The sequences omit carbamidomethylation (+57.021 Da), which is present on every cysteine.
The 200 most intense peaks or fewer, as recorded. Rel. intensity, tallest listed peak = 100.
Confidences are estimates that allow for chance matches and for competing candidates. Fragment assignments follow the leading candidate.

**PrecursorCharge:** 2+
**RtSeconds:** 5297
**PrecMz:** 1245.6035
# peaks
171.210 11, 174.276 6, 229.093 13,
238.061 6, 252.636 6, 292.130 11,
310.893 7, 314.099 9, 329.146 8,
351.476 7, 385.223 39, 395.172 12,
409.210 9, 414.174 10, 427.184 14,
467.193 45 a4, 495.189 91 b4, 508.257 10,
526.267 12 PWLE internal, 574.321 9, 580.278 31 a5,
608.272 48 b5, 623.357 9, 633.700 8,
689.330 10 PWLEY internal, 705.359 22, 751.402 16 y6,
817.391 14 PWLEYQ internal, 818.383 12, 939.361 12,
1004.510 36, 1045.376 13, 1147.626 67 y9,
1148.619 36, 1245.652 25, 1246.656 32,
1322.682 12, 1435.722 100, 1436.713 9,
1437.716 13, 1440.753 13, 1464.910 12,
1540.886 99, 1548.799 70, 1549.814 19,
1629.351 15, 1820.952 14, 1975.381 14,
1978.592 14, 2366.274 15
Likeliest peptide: [-17.0265]-QGYYIDDTIYQPWLEYQIAK, probability 0.90
Modified residues: cyclisation to pyroglutamate on the N-terminus
Elemental formula: C119H164N24O35
Theoretical neutral mass: 2489.1791 Da
Mass error: +5.4 ppm
Intensity explained: 29%
Bond coverage: 4 of 19
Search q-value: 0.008
Neutral mass: 2489.192 Da
Residues whose order the peaks leave open: Q1-Y4, D6-Q11, P12-L14, E15-K20

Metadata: Sample conditions: organism: Treponema phagedenis; material: cell pellet. Enzymatic digestion was performed using trypsin. Data acquired on Q Exactive.